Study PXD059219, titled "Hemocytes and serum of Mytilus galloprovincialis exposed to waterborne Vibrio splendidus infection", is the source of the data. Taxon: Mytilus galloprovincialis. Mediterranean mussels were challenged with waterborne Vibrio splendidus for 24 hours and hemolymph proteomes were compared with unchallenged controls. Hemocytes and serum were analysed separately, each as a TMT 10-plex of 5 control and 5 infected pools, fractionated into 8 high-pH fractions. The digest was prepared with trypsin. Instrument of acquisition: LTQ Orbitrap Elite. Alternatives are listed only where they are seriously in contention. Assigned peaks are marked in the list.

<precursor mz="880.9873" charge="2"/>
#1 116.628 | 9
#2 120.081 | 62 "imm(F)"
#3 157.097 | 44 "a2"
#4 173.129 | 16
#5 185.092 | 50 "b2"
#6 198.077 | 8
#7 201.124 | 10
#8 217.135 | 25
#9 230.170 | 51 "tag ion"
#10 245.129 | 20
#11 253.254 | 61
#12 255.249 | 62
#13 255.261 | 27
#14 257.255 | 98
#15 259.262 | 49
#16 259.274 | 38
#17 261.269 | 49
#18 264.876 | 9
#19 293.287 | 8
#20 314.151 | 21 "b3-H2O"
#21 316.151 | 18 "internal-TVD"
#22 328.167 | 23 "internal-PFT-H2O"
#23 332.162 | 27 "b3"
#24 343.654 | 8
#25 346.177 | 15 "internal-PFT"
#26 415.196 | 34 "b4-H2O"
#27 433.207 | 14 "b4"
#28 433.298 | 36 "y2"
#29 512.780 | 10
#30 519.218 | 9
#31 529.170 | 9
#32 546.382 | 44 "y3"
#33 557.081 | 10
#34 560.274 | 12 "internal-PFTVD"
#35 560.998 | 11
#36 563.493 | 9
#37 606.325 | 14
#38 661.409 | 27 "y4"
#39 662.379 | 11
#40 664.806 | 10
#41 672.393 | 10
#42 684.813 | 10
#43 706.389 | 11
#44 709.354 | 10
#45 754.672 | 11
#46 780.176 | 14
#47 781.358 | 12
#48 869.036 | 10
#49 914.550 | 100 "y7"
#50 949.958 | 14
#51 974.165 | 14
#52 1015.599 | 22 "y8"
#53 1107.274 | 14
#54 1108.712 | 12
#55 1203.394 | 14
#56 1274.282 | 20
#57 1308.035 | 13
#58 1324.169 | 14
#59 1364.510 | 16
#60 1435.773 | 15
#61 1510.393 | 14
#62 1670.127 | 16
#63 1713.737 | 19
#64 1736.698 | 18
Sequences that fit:
#1 SPFTVDVTPGVDLGK(tmt) [99%]
Modified residues: a TMT 6/10/11-plex tag on K15
Calculated mass: 1759.9559 Da
Matched intensity: 40%
Protein: Calponin-homology (CH) domain-containing protein (MGAL_10B092334B, A0A8B6CEG0)
Protein's organism: Mytilus galloprovincialis
Order not shown by the fragments: S1-P2, V5-V7, P9-V11, G14-K15